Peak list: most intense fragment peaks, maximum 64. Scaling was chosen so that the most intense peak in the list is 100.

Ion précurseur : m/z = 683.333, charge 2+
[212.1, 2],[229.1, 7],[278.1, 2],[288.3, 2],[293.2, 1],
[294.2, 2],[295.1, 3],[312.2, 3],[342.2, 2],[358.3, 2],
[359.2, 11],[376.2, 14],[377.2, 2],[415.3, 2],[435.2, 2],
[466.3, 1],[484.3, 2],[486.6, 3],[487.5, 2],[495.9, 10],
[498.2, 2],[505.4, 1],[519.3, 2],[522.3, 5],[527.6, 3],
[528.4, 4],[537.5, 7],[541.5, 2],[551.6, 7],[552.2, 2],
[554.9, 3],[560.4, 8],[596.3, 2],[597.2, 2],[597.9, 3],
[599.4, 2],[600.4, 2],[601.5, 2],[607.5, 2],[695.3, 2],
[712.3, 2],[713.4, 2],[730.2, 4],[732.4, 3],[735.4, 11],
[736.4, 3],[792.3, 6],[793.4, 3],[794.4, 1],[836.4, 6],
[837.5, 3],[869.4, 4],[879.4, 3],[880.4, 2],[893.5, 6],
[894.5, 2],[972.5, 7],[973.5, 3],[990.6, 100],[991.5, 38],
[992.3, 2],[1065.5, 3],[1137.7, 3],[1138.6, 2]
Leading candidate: NNM[Oxidation]PGTVNYALR
Conf.: 0.99
Modified residues: oxidation on M3 | Molecular formula: C57H92N18O19S | Monoisotopic mass: 1364.6507 Da | Intensity explained: 70% | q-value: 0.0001 | Source protein: Uncharacterized protein (B9G79_17870, A0A1Z3NCW0) | Protein positions: 625-636 | Measured neutral mass: 1364.651 Da
Labelled peaks:
359.2 → y3+
522.3 → y4+
735.4 → y6+
836.4 → y7+
893.5 → y8+
990.6 → y9+
495.9 → y9++
1137.7 → y10+
229.1 → b2+
376.2 → b3+
730.2 → b7+
342.2 → y3-NH3+
972.5 → y9-H2O+
560.4 → y10-H2O++
212.1 → b2-NH3+
712.3 → b7-H2O+
713.4 → b7-NH3+
377.2 → b3+ iso1
736.4 → y6+ iso1
837.5 → y7+ iso1
894.5 → y8+ iso1
991.5 → y9+ iso1
1138.6 → y10+ iso1

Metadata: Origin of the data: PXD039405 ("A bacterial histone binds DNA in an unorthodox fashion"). Sample details: organism: Bdellovibrio bacteriovorus; material: cells; extract: sucrose gradient top fraction (soluble cytosolic proteins); method: LTQ Orbitrap Velos, CID, 120 min stepped gradient. Protein digestion was performed with trypsin. Precursor fragmentation: CID. Fragment tolerance: 0.5 m/z.